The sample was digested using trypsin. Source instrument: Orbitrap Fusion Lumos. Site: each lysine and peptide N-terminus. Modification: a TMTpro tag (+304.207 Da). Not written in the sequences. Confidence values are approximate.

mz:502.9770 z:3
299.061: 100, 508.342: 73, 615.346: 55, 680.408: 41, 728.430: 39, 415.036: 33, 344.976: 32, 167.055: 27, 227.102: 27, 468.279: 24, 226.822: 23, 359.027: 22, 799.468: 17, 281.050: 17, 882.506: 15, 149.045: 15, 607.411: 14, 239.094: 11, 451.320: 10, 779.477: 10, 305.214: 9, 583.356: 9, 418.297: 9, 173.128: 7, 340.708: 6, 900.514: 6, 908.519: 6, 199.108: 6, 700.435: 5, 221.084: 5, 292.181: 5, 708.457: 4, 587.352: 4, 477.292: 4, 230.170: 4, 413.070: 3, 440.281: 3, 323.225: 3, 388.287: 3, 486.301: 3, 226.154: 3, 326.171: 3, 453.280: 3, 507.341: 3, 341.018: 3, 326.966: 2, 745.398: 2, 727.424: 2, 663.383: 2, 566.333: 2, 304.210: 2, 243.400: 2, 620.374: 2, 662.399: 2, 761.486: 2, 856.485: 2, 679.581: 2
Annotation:
| m/z | ion |
|---|---|
| 451.320 | y_1 |
| 508.342 | y_2 |
| 607.411 | y_3 |
| 304.210 | y_3(2+) |
| 708.457 | y_4 |
| 468.279 | b_1 |
| 615.346 | b_2 |
| 728.430 | b_3 |
| 799.468 | b_4 |
| 900.514 | b_5 |
| 761.486 | y_5-18 |
| 882.506 | b_5-18 |
| 440.281 | a_1 |
| 587.352 | a_2 |
| 700.435 | a_3 |
| 305.214 | whole tag |
Best match: YFLATVGK
Estimated probability: 99%
Could also be: none close
Chemical formula: C60[13C]14H117N11[15N]4O17
Error: -0.7 ppm
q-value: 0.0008
Precursor neutral mass: 1505.909 Da
Residues the ladder does not order: none